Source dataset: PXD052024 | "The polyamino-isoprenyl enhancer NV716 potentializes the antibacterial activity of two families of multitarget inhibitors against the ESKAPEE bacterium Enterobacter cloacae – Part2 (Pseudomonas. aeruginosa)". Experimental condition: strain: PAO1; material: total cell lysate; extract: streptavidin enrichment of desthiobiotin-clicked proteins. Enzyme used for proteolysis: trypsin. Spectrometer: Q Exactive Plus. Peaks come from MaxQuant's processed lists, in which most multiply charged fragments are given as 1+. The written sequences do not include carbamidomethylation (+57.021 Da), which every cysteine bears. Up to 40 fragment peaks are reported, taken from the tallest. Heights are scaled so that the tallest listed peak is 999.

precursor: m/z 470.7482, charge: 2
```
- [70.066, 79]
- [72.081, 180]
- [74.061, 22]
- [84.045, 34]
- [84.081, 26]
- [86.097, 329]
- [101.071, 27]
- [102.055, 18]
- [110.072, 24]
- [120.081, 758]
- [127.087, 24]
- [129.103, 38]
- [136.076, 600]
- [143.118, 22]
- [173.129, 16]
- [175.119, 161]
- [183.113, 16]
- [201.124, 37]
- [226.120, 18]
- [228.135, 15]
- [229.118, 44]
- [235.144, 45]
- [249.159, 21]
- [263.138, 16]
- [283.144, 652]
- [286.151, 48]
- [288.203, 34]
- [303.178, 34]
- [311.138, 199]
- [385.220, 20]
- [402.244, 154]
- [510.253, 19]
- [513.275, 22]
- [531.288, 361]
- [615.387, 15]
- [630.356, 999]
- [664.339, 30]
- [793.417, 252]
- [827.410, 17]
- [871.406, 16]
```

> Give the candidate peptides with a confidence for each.
FYVEVQR
Reliability: firm, 99%

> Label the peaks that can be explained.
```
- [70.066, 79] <unknown>
- [72.081, 180] <imm(V)>
- [74.061, 22] <unknown>
- [84.045, 34] <imm(E-18)>
- [84.081, 26] <unknown>
- [86.097, 329] <unknown>
- [101.071, 27] <imm(Q)>
- [102.055, 18] <imm(E)>
- [110.072, 24] <unknown>
- [120.081, 758] <imm(F)>
- [127.087, 24] <unknown>
- [129.103, 38] <unknown>
- [136.076, 600] <imm(Y)>
- [143.118, 22] <unknown>
- [173.129, 16] <unknown>
- [175.119, 161] <y1>
- [183.113, 16] <unknown>
- [201.124, 37] <internal VE-28>
- [226.120, 18] <unknown>
- [228.135, 15] <internal VQ>
- [229.118, 44] <internal VE>
- [235.144, 45] <internal YV-28>
- [249.159, 21] <unknown>
- [263.138, 16] <internal YV>
- [283.144, 652] <a2>
- [286.151, 48] <y2-17>
- [288.203, 34] <unknown>
- [303.178, 34] <y2>
- [311.138, 199] <b2>
- [385.220, 20] <y3-17>
- [402.244, 154] <y3>
- [510.253, 19] <unknown>
- [513.275, 22] <y4-18>
- [531.288, 361] <y4>
- [615.387, 15] <unknown>
- [630.356, 999] <y5>
- [664.339, 30] <unknown>
- [793.417, 252] <y6>
- [827.410, 17] <unknown>
- [871.406, 16] <unknown>
```

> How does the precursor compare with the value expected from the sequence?
+0.5 ppm, based on a calculated m/z of 470.7480.

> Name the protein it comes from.
DNA polymerase III subunit alpha (dnaE, Q9HXZ1), residues 165 to 171.

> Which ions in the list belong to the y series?
y1, y2, y3, y4, y5 and y6.

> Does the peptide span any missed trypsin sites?
No.